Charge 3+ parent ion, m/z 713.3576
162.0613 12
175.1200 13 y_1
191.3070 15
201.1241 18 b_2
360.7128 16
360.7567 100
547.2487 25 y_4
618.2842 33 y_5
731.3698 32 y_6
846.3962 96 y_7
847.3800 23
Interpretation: LSITEPSVFNGFDIAENER 90%
Mods: none | Elemental formula: C94H144N24O33 | Theoretical neutral mass: 2137.0328 Da | Bonds covered: 6 of 18 | Protein match: Eukaryotic translation initiation factor 2 subunit 1 (eif2s1, Q869N9) | Residues: 153-171 | Precursor neutral mass: 2137.051 Da | Residues the ladder does not order: L1-S2, I3-F12, E16-E18

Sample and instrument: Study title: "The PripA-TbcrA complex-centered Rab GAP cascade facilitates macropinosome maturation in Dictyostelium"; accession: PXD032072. The sample under study is from Dictyostelium discoideum. Proteins were cut into peptides with trypsin. Spectra were acquired by HCD fragmentation; the instrument was Q Exactive.